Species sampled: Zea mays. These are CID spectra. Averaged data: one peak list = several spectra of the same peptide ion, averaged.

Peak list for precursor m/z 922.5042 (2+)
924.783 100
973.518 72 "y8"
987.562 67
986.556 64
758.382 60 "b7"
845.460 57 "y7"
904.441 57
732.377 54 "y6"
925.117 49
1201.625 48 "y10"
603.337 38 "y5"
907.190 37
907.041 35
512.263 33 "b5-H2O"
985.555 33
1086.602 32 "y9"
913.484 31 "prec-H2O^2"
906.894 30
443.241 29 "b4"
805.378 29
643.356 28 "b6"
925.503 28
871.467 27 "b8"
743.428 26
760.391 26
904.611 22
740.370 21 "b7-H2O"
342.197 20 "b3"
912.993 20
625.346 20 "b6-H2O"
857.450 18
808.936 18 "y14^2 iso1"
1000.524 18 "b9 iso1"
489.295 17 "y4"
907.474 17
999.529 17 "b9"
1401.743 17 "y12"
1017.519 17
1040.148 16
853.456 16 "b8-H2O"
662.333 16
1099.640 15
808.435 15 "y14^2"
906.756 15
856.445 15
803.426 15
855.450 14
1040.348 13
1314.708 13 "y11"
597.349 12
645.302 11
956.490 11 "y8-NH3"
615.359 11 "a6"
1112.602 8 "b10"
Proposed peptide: IDLTSLDIQLENQLTK - 0.99
Formula: C80H138N20O29 | Calculated monoisotopic mass: 1842.9939 Da | Explained intensity: 47% | Bond coverage: 11 of 15 | Stretches of unproven order: I1-D2, Q13-K16